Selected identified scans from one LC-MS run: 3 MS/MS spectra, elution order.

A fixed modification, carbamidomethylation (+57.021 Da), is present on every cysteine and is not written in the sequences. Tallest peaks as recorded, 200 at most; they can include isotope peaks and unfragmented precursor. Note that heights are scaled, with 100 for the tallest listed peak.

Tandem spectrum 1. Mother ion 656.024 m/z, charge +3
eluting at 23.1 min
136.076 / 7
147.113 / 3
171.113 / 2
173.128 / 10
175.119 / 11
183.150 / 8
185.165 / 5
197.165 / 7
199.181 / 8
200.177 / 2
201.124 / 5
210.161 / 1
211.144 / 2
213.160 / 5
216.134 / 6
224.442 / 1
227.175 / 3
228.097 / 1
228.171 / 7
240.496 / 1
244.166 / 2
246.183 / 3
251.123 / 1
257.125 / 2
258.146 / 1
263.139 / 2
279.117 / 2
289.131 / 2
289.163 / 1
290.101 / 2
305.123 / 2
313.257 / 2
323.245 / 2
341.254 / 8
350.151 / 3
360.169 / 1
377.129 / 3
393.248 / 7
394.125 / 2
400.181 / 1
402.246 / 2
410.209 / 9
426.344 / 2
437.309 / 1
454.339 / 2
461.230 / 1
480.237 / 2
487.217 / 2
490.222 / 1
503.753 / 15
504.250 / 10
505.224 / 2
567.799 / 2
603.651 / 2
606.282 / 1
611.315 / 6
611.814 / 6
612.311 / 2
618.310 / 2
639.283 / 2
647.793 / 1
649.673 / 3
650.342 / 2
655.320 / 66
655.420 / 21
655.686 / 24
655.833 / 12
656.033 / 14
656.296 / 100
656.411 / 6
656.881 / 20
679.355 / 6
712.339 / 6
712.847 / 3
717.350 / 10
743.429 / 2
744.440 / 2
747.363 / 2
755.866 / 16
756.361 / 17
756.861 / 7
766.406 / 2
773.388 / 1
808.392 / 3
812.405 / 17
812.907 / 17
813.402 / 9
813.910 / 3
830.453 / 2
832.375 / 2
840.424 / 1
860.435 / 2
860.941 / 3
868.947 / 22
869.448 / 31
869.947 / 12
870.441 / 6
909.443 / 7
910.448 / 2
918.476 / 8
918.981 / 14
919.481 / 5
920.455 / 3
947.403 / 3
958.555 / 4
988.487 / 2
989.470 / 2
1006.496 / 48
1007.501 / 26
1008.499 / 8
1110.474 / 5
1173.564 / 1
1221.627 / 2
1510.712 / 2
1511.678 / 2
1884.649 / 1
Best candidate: KVIISSDSKPTENYLNR at M+2
Chance of being right: 99%
Alternatives: -
Monoisotopic mass: 1963.0375 Da | Order taken from the database: S6-D7, N13-Y14
Labelled peaks: 136.076 -> imm Y | 173.128 -> internal-IS-CO | 175.119 -> y1 | 185.165 -> internal-VI-CO | 199.181 -> internal-II-CO | 200.177 -> a2 | 201.124 -> internal-IS | 210.161 -> b2-H2O | 211.144 -> b2-NH3 | 213.160 -> internal-VI | 216.134 -> internal-SK | 227.175 -> internal-II | 228.171 -> b2 | 289.163 -> y2 | 290.101 -> internal-SSD | 313.257 -> a3 | 323.245 -> b3-H2O | 341.254 -> b3 | 377.129 -> internal-SSDS | 402.246 -> y3 | 426.344 -> a4 | 437.309 -> b4-NH3 | 454.339 -> b4 | 503.753 -> y8^2+ | 567.799 -> y9^2+ | 611.315 -> y10^2+ | 611.814 -> y10^2+ isotope | 612.311 -> y10^2+ 2nd isotope | 649.673 -> parent-NH3^3+ | 679.355 -> y5 | 712.339 -> y12^2+ | 712.847 -> y12^2+ isotope | 743.429 -> b7 | 755.866 -> y13^2+ | 756.361 -> y13^2+ isotope | 756.861 -> y13^2+ 2nd isotope | 773.388 -> b14-NH3^2+ | 808.392 -> y6 | 812.405 -> y14^2+ | 812.907 -> y14^2+ isotope | 813.402 -> y14^2+ 2nd isotope | 813.910 -> y14^2+ 3rd isotope | 830.453 -> b8 | 860.435 -> y15-NH3^2+ | 860.941 -> y15-NH3^2+ isotope | 868.947 -> y15^2+ | 869.448 -> y15^2+ isotope | 869.947 -> y15^2+ 2nd isotope | 870.441 -> y15^2+ 3rd isotope | 909.443 -> y7 | 910.448 -> y7 isotope | 918.476 -> y16^2+ | 918.981 -> y16^2+ isotope | 919.481 -> y16^2+ 2nd isotope | 958.555 -> b9 | 988.487 -> y8-H2O | 989.470 -> y8-NH3 | 1006.496 -> y8 | 1007.501 -> y8 isotope | 1008.499 -> y8 2nd isotope | 1221.627 -> y10 | 1510.712 -> y13

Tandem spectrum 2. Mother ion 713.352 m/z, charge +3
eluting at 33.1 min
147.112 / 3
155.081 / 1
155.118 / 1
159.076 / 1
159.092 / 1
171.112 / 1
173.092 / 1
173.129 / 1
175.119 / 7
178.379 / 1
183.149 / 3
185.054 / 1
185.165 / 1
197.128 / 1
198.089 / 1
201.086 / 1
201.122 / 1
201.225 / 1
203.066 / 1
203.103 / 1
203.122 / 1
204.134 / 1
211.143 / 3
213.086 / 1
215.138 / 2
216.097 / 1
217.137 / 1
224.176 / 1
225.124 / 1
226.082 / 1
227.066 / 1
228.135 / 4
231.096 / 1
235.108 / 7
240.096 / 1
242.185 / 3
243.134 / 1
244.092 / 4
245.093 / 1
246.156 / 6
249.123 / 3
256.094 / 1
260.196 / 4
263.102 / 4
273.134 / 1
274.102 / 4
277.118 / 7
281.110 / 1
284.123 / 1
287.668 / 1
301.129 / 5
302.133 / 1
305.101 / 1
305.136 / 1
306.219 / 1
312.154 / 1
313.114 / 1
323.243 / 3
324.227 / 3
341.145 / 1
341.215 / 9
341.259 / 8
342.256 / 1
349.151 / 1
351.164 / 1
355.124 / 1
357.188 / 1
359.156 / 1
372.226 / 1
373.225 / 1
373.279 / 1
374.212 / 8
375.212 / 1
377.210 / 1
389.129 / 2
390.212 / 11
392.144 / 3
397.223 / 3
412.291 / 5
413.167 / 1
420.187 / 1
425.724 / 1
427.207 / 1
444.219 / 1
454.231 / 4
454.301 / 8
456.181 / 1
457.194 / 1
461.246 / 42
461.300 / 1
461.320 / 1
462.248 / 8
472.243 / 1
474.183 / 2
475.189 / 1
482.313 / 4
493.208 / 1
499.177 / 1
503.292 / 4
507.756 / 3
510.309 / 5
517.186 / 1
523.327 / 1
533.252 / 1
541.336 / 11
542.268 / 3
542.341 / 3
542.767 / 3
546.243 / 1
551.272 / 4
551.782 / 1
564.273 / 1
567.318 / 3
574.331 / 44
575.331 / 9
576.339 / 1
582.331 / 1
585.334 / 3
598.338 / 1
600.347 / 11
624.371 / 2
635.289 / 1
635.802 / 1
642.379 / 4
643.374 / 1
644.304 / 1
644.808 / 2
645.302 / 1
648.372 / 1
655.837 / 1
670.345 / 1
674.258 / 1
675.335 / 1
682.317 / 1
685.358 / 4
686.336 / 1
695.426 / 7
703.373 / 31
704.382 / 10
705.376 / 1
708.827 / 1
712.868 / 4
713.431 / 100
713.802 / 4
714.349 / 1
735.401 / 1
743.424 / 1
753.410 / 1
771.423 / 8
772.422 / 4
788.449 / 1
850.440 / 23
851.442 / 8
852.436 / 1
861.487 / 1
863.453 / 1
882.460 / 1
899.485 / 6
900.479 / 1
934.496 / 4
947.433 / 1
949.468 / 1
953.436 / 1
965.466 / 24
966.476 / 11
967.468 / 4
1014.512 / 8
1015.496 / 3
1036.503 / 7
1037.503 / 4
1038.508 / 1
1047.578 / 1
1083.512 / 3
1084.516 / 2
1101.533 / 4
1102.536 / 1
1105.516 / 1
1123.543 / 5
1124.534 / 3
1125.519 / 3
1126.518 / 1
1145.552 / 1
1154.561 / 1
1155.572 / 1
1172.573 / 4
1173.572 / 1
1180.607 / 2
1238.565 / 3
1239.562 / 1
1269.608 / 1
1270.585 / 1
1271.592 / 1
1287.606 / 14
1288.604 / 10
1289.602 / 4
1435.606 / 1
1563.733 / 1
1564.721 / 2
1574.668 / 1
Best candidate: KLVAETEQDSADFEISQAR at M+1
Chance of being right: 99%
Alternatives: -
Monoisotopic mass: 2136.0335 Da | Order taken from the database: K1-L2
Labelled peaks: 159.076 -> internal-SA | 171.112 -> internal-VA | 173.092 -> internal-AE-CO | 173.129 -> internal-IS-CO | 175.119 -> y1 | 185.054 -> internal-DS-H2O | 198.089 -> internal-SQ-H2O | 201.086 -> internal-AE | 201.122 -> internal-IS | 203.066 -> internal-DS | 203.103 -> internal-ET-CO | 213.086 -> internal-ET-H2O | 215.138 -> internal-EI-CO | 216.097 -> internal-SQ | 224.176 -> b2-H2O | 225.124 -> internal-EI-H2O | 231.096 -> internal-ET | 235.108 -> internal-DF-CO | 242.185 -> b2 | 243.134 -> internal-EI | 244.092 -> internal-QD | 245.093 -> internal-QD isotope | 246.156 -> y2 | 249.123 -> internal-FE-CO | 256.094 -> internal-DSA-H2O | 263.102 -> internal-DF | 274.102 -> internal-DSA | 277.118 -> internal-FE | 284.123 -> internal-AET-H2O | 287.668 -> y5^2+ | 302.133 -> internal-AET | 323.243 -> b3-H2O | 324.227 -> b3-NH3 | 341.145 -> internal-TEQ-H2O | 341.259 -> b3 | 357.188 -> y3-NH3 | 359.156 -> internal-TEQ | 374.212 -> y3 | 375.212 -> y3 isotope | 377.210 -> b7-H2O^2+ | 389.129 -> internal-DSAD | 392.144 -> internal-DFE | 412.291 -> b4 | 425.724 -> y7^2+ | 444.219 -> y4-NH3 | 461.246 -> y4 | 462.248 -> y4 isotope | 474.183 -> internal-TEQD | 475.189 -> internal-TEQD isotope | 507.756 -> b9^2+ | 523.327 -> b5-H2O | 541.336 -> b5 | 542.268 -> b10-H2O^2+ | 542.341 -> b5 isotope | 542.767 -> b10-H2O^2+ isotope | 551.272 -> b10^2+ | 574.331 -> y5 | 575.331 -> y5 isotope | 576.339 -> y5 2nd isotope | 624.371 -> b6-H2O | 642.379 -> b6 | 644.304 -> b12^2+ | 644.808 -> b12^2+ isotope | 685.358 -> y6-H2O | 703.373 -> y6 | 704.382 -> y6 isotope | 708.827 -> b13-H2O^2+ | 743.424 -> a7 | 753.410 -> b7-H2O | 771.423 -> b7 | 772.422 -> b7 isotope | 850.440 -> y7 | 851.442 -> y7 isotope | 882.460 -> b8-NH3 | 899.485 -> b8 | 965.466 -> y8 | 966.476 -> y8 isotope | 1014.512 -> b9 | 1036.503 -> y9 | 1037.503 -> y9 isotope | 1038.508 -> y9 2nd isotope | 1101.533 -> b10 | 1102.536 -> b10 isotope | 1105.516 -> y10-H2O | 1123.543 -> y10 | 1154.561 -> b11-H2O | 1155.572 -> b11-H2O isotope | 1172.573 -> b11 | 1173.572 -> b11 isotope | 1238.565 -> y11 | 1239.562 -> y11 isotope | 1269.608 -> b12-H2O | 1270.585 -> b12-NH3 | 1271.592 -> b12-NH3 isotope | 1287.606 -> b12 | 1288.604 -> b12 isotope | 1289.602 -> b12 2nd isotope | 1563.733 -> b14

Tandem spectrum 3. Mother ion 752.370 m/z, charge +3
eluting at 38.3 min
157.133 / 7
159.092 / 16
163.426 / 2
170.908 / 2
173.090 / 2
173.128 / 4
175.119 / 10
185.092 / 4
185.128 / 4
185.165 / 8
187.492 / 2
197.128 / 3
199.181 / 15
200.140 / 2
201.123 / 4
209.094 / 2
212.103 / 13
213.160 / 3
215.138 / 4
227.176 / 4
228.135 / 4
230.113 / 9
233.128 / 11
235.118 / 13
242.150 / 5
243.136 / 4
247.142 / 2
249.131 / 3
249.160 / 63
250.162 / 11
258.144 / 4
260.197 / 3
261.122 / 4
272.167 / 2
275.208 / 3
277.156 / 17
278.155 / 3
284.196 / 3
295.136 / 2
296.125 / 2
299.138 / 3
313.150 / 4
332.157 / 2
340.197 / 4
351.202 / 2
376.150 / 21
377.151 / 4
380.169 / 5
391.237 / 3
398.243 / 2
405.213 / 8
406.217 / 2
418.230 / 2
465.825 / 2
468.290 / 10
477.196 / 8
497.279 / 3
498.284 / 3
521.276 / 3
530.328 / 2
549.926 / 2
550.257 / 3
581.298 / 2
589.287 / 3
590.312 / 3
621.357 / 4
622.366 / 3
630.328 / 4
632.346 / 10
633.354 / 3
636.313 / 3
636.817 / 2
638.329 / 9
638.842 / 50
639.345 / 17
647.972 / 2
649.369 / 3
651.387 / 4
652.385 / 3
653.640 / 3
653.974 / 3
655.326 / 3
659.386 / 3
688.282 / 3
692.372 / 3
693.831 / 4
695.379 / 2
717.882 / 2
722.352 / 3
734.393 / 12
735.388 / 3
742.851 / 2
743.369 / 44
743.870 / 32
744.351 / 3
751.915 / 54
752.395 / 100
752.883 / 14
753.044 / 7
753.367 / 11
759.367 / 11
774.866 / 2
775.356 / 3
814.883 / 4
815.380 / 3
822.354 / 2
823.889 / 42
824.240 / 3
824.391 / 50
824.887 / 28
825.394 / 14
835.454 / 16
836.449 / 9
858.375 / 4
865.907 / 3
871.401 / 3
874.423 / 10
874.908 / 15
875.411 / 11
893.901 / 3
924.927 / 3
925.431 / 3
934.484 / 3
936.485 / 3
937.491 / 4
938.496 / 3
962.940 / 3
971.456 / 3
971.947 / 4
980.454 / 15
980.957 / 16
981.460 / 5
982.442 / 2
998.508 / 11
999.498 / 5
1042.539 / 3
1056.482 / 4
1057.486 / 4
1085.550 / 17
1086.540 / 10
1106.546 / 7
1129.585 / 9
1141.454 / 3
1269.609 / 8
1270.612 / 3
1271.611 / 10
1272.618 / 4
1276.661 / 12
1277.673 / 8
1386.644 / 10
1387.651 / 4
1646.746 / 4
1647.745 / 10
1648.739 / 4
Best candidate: YLQTTPYDWSYTTTEQKK at M+2
Chance of being right: 90%
Alternatives: -
Monoisotopic mass: 2252.0637 Da | Order taken from the database: Y1-L2, T13-Q16
Labelled peaks: 159.092 -> imm W | 249.160 -> a2 | 250.162 -> a2 isotope | 258.144 -> y4-NH3^2+ | 275.208 -> y2 | 277.156 -> b2 | 376.150 -> internal-PYD | 377.151 -> internal-PYD isotope | 405.213 -> b3 | 406.217 -> b3 isotope | 418.230 -> y7^2+ | 477.196 -> internal-TPYD | 589.287 -> b5-H2O | 636.313 -> y10^2+ | 636.817 -> y10^2+ isotope | 693.831 -> y11^2+ | 734.393 -> y6 | 775.356 -> y12^2+ | 814.883 -> y13-H2O^2+ | 815.380 -> y13-H2O^2+ isotope | 823.889 -> y13^2+ | 824.391 -> y13^2+ isotope | 824.887 -> y13^2+ 2nd isotope | 825.394 -> y13^2+ 3rd isotope | 835.454 -> y7 | 865.907 -> y14-NH3^2+ | 874.423 -> y14^2+ | 924.927 -> y15^2+ | 925.431 -> y15^2+ isotope | 980.454 -> y16-NH3^2+ | 980.957 -> y16-NH3^2+ isotope | 981.460 -> y16-NH3^2+ 2nd isotope | 982.442 -> b8 | 998.508 -> y8 | 1085.550 -> y9 | 1271.611 -> y10 | 1272.618 -> y10 isotope | 1386.644 -> y11 | 1387.651 -> y11 isotope | 1646.746 -> y13 | 1647.745 -> y13 isotope | 1648.739 -> y13 2nd isotope

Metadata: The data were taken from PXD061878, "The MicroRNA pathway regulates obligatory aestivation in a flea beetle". This sample is of Psylliodes chrysocephalus origin. The sample: material: whole body, adult females (pool of 4). The peptides result from digestion with trypsin. Acquisition: HCD on Q Exactive.